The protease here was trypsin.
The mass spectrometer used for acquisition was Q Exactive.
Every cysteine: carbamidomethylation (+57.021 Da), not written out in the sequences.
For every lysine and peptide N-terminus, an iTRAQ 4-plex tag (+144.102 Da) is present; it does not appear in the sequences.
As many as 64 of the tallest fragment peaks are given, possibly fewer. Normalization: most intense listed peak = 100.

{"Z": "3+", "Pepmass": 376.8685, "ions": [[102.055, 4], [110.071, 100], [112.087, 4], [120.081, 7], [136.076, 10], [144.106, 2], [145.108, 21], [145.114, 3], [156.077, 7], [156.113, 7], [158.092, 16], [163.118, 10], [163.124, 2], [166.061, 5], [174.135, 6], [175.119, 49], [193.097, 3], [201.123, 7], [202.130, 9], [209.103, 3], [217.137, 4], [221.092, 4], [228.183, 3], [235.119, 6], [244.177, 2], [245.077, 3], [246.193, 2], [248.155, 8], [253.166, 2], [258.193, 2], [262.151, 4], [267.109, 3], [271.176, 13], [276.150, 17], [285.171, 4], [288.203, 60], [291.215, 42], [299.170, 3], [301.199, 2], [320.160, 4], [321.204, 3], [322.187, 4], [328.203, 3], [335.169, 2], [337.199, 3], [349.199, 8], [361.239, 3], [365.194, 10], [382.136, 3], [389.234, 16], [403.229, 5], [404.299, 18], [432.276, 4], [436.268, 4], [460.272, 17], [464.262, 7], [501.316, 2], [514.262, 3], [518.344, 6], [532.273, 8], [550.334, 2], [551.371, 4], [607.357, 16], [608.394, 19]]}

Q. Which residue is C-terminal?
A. Arginine (R)

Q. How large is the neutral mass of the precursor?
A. M = (m/z − 1.00728) × 3 = 1127.584 Da.

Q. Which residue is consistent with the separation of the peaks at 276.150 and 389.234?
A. For a gap of 113.084, the match is leucine or isoleucine (L/I), with residue mass 113.084.

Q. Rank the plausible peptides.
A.
1) MLAHEDLR: 0.99

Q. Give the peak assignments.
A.
mz,ion
175.119,y(1)
288.203,y(2)
403.229,y(3)
532.273,y(4)
335.169,y(5)²⁺
276.150,b(1)
389.234,b(2)
460.272,b(3)
299.170,b(4)²⁺
158.092,y(1)-NH3
271.176,y(2)-NH3
514.262,y(4)-H2O
248.155,a(1)
361.239,a(2)
432.276,a(3)
209.103,int(AH)
245.077,int(ED)
267.109,int(HE)
322.187,int(LAH)
382.136,int(HED)
102.055,Imm-E
110.071,Imm-H
112.087,Imm-R-NH3
145.108,intact tag

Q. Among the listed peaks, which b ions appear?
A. b1, b2, b3 and b4.

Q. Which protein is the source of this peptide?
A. ADP-ribosylation factor-like protein 5A (Arl5a, Q80ZU0), residues 109 to 116; it is shared, with other genes numbering 1.

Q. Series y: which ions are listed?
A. y1, y2, y3, y4 and y5.

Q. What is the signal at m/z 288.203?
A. The peak at m/z 288.203 is assigned to y(2), which represents the last 2 residues (LR), charge 1+.